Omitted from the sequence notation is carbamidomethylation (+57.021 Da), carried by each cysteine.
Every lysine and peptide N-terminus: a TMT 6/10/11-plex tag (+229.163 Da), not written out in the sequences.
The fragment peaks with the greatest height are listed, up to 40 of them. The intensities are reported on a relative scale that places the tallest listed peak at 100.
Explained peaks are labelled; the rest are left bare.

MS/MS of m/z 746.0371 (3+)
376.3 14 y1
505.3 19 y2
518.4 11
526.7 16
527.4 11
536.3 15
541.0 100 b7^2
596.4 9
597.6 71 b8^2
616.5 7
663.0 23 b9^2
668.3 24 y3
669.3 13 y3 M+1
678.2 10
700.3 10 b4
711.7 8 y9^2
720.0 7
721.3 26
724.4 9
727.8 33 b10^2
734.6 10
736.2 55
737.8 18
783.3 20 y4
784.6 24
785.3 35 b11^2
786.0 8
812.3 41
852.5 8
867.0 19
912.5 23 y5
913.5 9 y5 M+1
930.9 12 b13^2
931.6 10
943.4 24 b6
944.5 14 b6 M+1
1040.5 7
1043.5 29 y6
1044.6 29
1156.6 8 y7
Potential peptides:
1. VNQENEHLMEDYEK: very high, 99%
Modified residues: only the fixed ones | Molecular formula: C90[13C]8H152N22[15N]2O33S | Error: +0.5 ppm | Explained intensity: 58% | Bonds covered: 10 of 13 | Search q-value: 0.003 | Source protein: Alpha-actinin-4 (ACTN4, O43707) | Protein positions: 287-300 | Observed mass: 2235.089 Da | Specificity: one end was not made by the enzyme

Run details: Sample source (organism): Homo sapiens. The protease used was trypsin. Fragmentation used: CID. Fragment masses are of low resolution, good to about 0.5 m/z.